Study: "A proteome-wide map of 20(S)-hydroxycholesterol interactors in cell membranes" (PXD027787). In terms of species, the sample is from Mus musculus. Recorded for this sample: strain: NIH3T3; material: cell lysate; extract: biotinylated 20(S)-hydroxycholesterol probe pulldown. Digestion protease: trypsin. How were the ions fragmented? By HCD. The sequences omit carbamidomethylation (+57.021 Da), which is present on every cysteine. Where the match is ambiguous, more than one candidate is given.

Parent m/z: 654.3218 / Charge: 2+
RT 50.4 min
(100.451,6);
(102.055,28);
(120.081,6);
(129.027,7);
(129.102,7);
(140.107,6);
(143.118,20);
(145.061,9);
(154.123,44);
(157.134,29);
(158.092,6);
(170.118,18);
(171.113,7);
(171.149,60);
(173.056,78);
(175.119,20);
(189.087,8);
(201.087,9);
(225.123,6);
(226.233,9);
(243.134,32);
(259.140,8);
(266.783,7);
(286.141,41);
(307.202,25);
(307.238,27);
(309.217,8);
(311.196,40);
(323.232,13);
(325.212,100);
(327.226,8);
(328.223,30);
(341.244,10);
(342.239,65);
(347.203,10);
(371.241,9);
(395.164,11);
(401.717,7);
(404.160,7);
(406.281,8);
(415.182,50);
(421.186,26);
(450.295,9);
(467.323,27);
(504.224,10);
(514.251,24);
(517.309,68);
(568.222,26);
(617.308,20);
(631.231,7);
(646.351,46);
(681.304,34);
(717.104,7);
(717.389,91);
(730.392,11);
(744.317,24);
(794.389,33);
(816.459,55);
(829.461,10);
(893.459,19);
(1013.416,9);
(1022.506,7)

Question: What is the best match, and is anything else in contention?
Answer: [Carbamyl]-ELEVLLM[Oxidation]CNK
Assignment confidence: highly likely, 90%

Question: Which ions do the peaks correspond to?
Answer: 421.186 y(3), 568.222 y(4), 681.304 y(5), 794.389 y(6), 893.459 y(7), 1022.506 y(8), 173.056 b(1), 286.141 b(2), 415.182 b(3), 514.251 b(4), 129.102 y(1)-H2O, 404.160 y(3)-NH3, 504.224 y(4)-CH4SO, 617.308 y(5)-CH4SO, 730.392 y(6)-CH4SO, 829.461 y(7)-CH4SO, 145.061 a(1), 102.055 imm. E

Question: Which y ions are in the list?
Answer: y3, y4, y5, y6, y7 and y8.

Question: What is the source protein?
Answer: Large ribosomal subunit protein eL32 (Rpl32, P62911), residues 84 to 93.

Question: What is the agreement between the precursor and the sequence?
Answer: Against the calculated m/z of 654.3203, the error is +2.2 ppm.

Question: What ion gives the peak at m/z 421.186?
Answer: m/z 421.186, ion y(3), the last 3 residues (CNK), charge 1+.